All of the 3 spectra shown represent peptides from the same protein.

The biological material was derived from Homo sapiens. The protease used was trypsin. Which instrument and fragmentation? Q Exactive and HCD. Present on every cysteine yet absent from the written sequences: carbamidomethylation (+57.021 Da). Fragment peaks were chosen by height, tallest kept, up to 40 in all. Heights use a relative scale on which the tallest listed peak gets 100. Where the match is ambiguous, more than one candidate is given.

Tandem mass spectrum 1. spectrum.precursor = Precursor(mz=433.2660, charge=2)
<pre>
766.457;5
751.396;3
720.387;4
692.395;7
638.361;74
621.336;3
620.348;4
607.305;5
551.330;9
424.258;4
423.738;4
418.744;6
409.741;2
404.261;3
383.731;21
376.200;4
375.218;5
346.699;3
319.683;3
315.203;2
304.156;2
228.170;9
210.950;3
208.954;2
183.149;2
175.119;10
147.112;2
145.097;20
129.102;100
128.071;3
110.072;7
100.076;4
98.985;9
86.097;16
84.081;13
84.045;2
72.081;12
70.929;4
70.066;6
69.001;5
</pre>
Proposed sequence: VKSFTKR
Confidence in the match: secure, 99%
Fragment ions: 72.081 (imm. V) | 84.081 (imm. K-NH3) | 175.119 (y1) | 228.170 (b2) | 315.203 (b3) | 319.683 (y5 2+) | 375.218 (y6-NH3 2+) | 383.731 (y6 2+) | 404.261 (y3) | 424.258 (precursor-H2O 2+) | 551.330 (y4) | 620.348 (y5-H2O) | 621.336 (y5-NH3) | 638.361 (y5) | 766.457 (y6)

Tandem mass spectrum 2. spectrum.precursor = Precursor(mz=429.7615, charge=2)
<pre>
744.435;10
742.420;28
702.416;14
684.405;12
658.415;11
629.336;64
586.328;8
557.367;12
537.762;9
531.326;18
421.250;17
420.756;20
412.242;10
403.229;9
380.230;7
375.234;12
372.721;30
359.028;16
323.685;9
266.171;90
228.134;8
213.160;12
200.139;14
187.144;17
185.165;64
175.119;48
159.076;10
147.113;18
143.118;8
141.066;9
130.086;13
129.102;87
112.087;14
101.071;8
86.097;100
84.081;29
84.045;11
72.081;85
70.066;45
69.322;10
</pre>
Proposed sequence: VIDRLSR
Confidence in the match: secure, 98%
Fragment ions: 72.081 (imm. V) | 86.097 (imm. L/I) | 112.087 (imm. R-NH3) | 175.119 (y1) | 185.165 (a2) | 213.160 (b2) | 266.171 (y4 2+) | 323.685 (y5 2+) | 375.234 (y3) | 380.230 (y6 2+) | 420.756 (precursor-H2O 2+) | 421.250 (precursor-NH3 2+) | 629.336 (y5-NH3) | 684.405 (b6) | 742.420 (y6-NH3)

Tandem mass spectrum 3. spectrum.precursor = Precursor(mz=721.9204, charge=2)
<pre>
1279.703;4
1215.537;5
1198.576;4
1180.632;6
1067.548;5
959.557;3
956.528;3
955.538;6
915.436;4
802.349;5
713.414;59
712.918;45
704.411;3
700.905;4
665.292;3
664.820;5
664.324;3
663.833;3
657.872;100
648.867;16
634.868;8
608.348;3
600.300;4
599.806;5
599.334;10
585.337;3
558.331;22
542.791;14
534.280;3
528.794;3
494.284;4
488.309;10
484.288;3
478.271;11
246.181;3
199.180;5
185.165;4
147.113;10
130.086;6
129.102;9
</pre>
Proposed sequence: VIDRLSRDELVK
Confidence in the match: secure, 99%
Fragment ions: 129.102 (y1-H2O) | 130.086 (y1-NH3) | 147.113 (y1) | 185.165 (a2) | 246.181 (y2) | 478.271 (b8 2+) | 484.288 (b4) | 488.309 (y4) | 534.280 (b9-NH3 2+) | 542.791 (b9 2+) | 558.331 (y9 2+) | 599.334 (b10 2+) | 648.867 (b11 2+) | 712.918 (precursor-H2O 2+) | 713.414 (precursor-NH3 2+) | 955.538 (b8) | 959.557 (y8) | 1067.548 (b9-NH3) | 1180.632 (b10-NH3) | 1279.703 (b11-NH3)

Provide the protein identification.
Collagen alpha-1(VI) chain (COL6A1, P12109).

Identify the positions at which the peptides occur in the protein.
VKSFTKR (62-68), VIDRLSR (641-647), VIDRLSRDELVK (641-652).

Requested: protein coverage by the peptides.
Of the 1028 residues in the protein, the peptides cover 19, or 2%.